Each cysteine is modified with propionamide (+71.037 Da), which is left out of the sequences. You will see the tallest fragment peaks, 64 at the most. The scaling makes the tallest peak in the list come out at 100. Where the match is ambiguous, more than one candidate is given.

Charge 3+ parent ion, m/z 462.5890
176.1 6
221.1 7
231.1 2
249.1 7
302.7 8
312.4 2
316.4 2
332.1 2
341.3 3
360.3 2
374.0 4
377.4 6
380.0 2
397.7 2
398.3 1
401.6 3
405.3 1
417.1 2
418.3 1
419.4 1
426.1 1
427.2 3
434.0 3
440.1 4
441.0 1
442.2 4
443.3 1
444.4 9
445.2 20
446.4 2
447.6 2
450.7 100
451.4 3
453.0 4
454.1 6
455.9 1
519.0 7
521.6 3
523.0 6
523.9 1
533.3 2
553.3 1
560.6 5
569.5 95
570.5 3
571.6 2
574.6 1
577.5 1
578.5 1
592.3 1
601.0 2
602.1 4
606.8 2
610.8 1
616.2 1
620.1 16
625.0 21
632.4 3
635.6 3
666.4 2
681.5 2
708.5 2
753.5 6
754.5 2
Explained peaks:
y6: 681.5
y6 2+: 341.3
y7 2+: 397.7
y9 2+: 519.0
y10 2+: 569.5
y11 2+: 620.1
b2: 249.1
Matches: {"FTTELIGAIQHR": "99%"}
Mods: none
Elemental formula: C62H100N18O18
Share of listed intensity explained: 31%
Cleavages seen: 5 of 11
Neutral mass: 1384.745 Da

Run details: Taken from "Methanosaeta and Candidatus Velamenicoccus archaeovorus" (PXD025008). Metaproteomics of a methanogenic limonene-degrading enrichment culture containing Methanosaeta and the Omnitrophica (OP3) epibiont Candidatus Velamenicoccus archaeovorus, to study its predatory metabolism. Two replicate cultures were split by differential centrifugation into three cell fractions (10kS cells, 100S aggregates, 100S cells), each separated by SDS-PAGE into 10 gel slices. Conditions of this sample: run type: fraction series; organism: Methanosaeta and Candidatus Velamenicoccus archaeovorus (enrichment culture); material: cells; medium: methanogenic medium with limonene as carbon source; extract: 10 000 S pellet (10kS cells); fraction: gel slice 02. The sample was digested using trypsin. Run on LTQ Orbitrap Velos, fragmented with CID. Fragment masses are of low resolution, good to about 0.5 m/z.